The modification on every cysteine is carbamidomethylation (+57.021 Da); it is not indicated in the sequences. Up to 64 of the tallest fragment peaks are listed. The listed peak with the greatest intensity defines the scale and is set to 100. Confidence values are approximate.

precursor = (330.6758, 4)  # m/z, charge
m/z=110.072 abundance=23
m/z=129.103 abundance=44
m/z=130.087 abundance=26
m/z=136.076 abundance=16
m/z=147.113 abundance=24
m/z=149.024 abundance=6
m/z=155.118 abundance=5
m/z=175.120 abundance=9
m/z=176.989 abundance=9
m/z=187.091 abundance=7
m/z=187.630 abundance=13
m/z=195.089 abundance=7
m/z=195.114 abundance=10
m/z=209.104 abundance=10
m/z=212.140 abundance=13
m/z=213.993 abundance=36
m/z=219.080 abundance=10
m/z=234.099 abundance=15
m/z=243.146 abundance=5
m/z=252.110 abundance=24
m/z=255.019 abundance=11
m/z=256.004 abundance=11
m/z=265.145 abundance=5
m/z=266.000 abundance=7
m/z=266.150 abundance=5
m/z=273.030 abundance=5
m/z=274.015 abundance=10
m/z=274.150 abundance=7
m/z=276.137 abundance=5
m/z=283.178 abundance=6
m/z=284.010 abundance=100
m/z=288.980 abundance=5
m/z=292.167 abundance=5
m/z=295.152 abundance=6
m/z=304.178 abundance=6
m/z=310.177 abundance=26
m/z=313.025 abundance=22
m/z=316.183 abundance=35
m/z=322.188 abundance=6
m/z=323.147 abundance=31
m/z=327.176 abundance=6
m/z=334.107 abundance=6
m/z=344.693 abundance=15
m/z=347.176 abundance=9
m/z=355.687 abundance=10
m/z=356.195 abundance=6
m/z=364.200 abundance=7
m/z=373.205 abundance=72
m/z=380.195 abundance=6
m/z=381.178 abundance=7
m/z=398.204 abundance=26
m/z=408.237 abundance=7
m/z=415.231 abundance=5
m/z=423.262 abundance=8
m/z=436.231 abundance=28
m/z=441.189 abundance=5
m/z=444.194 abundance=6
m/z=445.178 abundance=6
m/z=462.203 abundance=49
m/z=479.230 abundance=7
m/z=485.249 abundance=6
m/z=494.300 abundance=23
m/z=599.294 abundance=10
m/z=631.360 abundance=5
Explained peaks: 110.07 is immonium H, 129.10 is y1-18, 130.09 is y1-17, 136.08 is immonium Y, 147.11 is y1, 212.14 is b2-64, 252.11 is internal-GGH, 276.14 is b2, 283.18 is b3-64, 292.17 is y2-18, 310.18 is y2, 316.18 is y5^2, 322.19 is internal-HAI, 323.15 is internal-GGHA, 334.11 is internal-M(ox)AD, 344.69 is y6^2, 347.18 is b3, 373.21 is y7^2, 398.20 is b4-64, 423.26 is y3, 444.19 is b4-18, 445.18 is b4-17, 462.20 is b4, 485.25 is internal-HAIY, 494.30 is y4, 631.36 is y5
Peptide: KM(ox)ADIGGHAIYK - confident
Monoisotopic mass: 1318.6704 Da; Precursor mass error: +2.8 ppm; Bonds covered: 10 of 11; From protein: Polyphosphoinositide phosphatase (FIG4, Q92562); Order not shown by the fragments: K1-M2

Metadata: The sample was prepared from Homo sapiens. Proteolysis was carried out with trypsin. Fragmentation by HCD.